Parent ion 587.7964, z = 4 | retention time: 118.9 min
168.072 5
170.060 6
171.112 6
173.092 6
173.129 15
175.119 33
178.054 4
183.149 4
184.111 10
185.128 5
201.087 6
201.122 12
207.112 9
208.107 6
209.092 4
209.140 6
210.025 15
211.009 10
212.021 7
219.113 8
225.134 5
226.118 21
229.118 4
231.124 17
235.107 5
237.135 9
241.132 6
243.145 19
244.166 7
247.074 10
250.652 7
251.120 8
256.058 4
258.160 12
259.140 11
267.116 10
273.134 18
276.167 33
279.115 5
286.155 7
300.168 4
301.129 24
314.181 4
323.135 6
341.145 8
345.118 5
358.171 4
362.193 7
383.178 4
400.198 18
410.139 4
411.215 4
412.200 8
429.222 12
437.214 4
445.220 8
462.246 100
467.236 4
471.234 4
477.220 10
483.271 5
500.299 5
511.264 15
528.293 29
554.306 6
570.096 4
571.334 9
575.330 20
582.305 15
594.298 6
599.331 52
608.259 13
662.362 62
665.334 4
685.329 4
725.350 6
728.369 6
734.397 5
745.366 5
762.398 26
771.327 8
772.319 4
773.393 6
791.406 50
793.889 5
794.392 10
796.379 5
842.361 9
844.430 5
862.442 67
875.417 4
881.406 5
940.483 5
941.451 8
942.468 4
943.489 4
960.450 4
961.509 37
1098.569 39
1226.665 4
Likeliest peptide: KNWVAYMDNKHVAESLWTR
P(correct): 99%
Next best: none
Mods: none
Formula: C106H158N30O29S
Calculated monoisotopic mass: 2347.1532 Da
Mass error: +1.4 ppm
Share of listed intensity explained: 75%
Bonds covered: 16 of 18
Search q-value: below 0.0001
From protein: Uncharacterized protein (LtaPh_2206691, A0A640KGV0)
Protein positions: 252-270
Species: Leishmania tarentolae
Matched peaks: {"y1": 175.12, "y2": 276.17, "y3": 462.25, "y4": 575.33, "y5": 662.36, "y6": 791.41, "y7": 862.44, "y8": 961.51, "y9": 1098.57, "y10": 1226.67, "y12++": 728.37, "y13++": 793.89, "y14++": 875.42, "b2": 243.15, "b3": 429.22, "b4": 528.29, "b5": 599.33, "b5++": 300.17, "b6": 762.40, "b18+++": 725.35, "y2-NH3": 259.14, "y3-NH3": 445.22, "y6-H2O": 773.39, "y7-H2O": 844.43, "b2-H2O": 225.13, "b2-NH3": 226.12, "b3-H2O": 411.22, "b3-NH3": 412.20, "b4-NH3": 511.26, "b5-NH3": 582.31, "b6-NH3": 745.37, "b11-H2O++": 685.33, "a4": 500.30, "a5": 571.33, "a6": 734.40, "internal-VA": 171.11, "internal-AE-CO": 173.09, "internal-SL-CO": 173.13, "internal-AE": 201.09, "internal-SL": 201.12, "internal-AY-CO": 207.11, "internal-HV-CO": 209.14, "internal-AY": 235.11, "internal-HV": 237.14, "internal-MD": 247.07, "internal-WV-CO": 258.16, "internal-NW-CO": 273.13, "internal-WV": 286.16, "internal-NW": 301.13, "internal-DNK": 358.17, "internal-NWV": 400.20, "internal-YMD": 410.14, "internal-HVAE": 437.21, "internal-NWVA": 471.23}

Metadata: Species listed for the study: Leishmania tarentolae and Trypanosoma cruzi cruzi. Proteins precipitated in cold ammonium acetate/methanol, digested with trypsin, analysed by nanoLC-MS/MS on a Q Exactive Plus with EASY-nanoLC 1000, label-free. The peptides come from proteins digested with trypsin. Ion dissociation was performed by HCD.